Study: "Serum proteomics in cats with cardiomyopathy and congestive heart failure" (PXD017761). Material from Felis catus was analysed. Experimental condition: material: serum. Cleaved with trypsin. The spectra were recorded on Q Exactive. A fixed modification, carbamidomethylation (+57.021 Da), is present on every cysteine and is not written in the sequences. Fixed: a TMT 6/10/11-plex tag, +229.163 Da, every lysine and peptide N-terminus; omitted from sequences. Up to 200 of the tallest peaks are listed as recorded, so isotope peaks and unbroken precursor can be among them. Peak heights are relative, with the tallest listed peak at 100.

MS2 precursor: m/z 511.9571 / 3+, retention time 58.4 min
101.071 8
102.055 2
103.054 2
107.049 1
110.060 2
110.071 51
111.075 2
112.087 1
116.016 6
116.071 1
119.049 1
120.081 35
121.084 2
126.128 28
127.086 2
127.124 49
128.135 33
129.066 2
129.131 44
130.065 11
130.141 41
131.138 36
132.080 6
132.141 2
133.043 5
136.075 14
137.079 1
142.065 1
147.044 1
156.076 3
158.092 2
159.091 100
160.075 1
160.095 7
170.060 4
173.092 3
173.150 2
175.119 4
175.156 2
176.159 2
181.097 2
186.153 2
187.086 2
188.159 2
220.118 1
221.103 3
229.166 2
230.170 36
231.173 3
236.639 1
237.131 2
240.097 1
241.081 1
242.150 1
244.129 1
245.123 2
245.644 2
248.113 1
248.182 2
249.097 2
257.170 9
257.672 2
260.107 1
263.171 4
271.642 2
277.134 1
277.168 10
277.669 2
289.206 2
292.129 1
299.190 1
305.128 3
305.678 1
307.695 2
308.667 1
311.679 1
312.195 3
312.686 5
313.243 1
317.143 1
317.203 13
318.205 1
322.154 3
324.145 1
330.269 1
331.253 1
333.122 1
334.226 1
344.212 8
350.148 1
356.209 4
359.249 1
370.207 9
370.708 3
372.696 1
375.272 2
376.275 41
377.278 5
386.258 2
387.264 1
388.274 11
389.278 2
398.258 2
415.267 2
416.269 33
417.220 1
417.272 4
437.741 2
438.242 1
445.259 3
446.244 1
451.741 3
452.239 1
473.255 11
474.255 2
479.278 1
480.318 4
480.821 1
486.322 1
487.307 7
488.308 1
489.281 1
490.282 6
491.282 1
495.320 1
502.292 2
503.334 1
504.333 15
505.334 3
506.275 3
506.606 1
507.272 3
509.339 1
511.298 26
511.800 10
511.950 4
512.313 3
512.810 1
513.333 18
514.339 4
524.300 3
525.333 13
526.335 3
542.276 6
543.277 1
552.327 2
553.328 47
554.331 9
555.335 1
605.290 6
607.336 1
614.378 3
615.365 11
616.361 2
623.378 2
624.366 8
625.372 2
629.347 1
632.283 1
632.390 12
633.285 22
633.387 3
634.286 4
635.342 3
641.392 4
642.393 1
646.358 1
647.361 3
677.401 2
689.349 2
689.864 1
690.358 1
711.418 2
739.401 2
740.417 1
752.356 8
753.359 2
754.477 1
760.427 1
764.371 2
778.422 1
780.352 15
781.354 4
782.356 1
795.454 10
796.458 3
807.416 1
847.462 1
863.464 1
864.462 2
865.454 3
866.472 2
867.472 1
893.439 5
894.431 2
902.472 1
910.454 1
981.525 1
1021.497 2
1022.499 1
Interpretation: SVHWYQQK, probability 99%
Modifications: only the fixed ones
Monoisotopic mass: 1532.8505 Da
Error: -0.7 ppm
Explained intensity: 62%
Bonds covered: 7 of 7
Residues the ladder does not order: none
Explained peaks:
y(1)+ +K	376.275
y(2)+ +Q	504.333
y(3)+ +Q	632.390
y(4)+ +Y	795.454
y(5)+ +W	981.525
b(1)+ +S	317.203
b(2)+ +V	416.269
b(3)+ +H	553.328
b(3)++	277.168
b(4)+ +W	739.401
b(4)++	370.207
b(5)+ +Y	902.472
b(5)++	451.741
y(1)-NH3+	359.249
y(2)-H2O+	486.322
y(2)-NH3+	487.307
y(3)-H2O+	614.378
y(3)-NH3+	615.365
y(4)-NH3+	778.422
b(2)-H2O+	398.258
a(1)+	289.206
a(2)+	388.274
a(3)+	525.333
internal YQ	292.129
internal WY-CO	322.154
internal HW	324.145
internal WY	350.148
imm. Q	101.071
imm. H	110.071
imm. Y	136.075
imm. W	159.091
intact tag	230.170
tag reporter	126.128
tag reporter	127.124
tag reporter	128.135
tag reporter	129.131
tag reporter	130.141
tag reporter	131.138
imm. H M+1	111.075
tag reporter M+1	132.141
imm. Y M+1	137.079
imm. W M+1	160.095
intact tag M+1	231.173
b(3)++ M+1	277.669
b(1)+ M+1	318.205
b(4)++ M+1	370.708
y(1)+ M+1	377.278
a(2)+ M+1	389.278
b(2)+ M+1	417.272
b(5)++ M+1	452.239
y(2)-NH3+ M+1	488.308
y(2)+ M+1	505.334
a(3)+ M+1	526.335
b(3)+ M+1	554.331
b(3)+ M+2	555.335
y(3)+ M+1	633.387
y(4)+ M+1	796.458